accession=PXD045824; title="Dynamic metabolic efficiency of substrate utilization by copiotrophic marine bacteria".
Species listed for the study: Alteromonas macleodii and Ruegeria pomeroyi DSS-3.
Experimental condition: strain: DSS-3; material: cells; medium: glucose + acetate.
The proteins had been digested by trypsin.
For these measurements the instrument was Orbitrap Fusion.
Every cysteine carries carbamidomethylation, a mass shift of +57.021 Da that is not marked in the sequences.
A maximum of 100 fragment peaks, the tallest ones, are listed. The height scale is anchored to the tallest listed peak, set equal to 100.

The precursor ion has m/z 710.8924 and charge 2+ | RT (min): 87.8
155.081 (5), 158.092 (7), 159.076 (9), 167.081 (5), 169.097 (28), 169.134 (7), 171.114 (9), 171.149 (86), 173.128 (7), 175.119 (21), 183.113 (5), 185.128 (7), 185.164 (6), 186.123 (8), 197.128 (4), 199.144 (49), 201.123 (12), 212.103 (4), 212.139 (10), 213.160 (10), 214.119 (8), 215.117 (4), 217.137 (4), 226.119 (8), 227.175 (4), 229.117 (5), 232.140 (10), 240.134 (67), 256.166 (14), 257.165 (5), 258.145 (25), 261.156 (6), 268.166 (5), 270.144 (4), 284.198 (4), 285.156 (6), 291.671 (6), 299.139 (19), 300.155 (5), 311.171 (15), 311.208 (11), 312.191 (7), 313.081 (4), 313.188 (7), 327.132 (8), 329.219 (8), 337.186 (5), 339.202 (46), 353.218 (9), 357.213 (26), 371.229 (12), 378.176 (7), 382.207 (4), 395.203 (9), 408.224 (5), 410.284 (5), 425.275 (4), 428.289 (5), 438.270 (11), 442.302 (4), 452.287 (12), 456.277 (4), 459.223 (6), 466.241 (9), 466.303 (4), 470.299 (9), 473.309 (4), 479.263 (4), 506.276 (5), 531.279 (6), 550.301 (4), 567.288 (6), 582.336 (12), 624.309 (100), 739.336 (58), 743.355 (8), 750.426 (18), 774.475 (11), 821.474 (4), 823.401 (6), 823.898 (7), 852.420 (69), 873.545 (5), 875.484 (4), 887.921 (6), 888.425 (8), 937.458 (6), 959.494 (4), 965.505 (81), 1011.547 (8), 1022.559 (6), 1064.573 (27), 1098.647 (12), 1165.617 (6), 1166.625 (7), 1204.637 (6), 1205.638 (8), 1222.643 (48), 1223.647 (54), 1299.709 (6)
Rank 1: VVGTVLLDGTAYGR
Confidence: very strong
Could also be: none
Mass error: -1.4 ppm; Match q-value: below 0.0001; Protein: Arginine--tRNA ligase (argS, Q5LQI6); Protein positions: 102-115; Protein's organism: Ruegeria pomeroyi; Observed mass: 1419.770 Da; Residues the ladder does not order: none
Assigned peaks:
mz,ion
175.119,y1
232.140,y2
395.203,y3
466.241,y4
567.288,y5
624.309,y6
739.336,y7
852.420,y8
965.505,y9
1064.573,y10
1165.617,y11
1222.643,y12
199.144,b2
256.166,b3
357.213,b4
456.277,b5
158.092,y1-NH3
215.117,y2-NH3
378.176,y3-NH3
1204.637,y12-H2O
339.202,b4-H2O
438.270,b5-H2O
171.149,a2
329.219,a4
428.289,a5
159.076,internal-GT
173.128,internal-TV-CO
183.113,internal-TV-H2O
185.164,internal-VL-CO
201.123,internal-TV
213.160,internal-VL
227.175,internal-LL
229.117,internal-LD
240.134,internal-VGT-H2O
258.145,internal-VGT
371.229,internal-GTVL
1166.625,y11 M+1
1205.638,y12-H2O M+1
1223.647,y12 M+1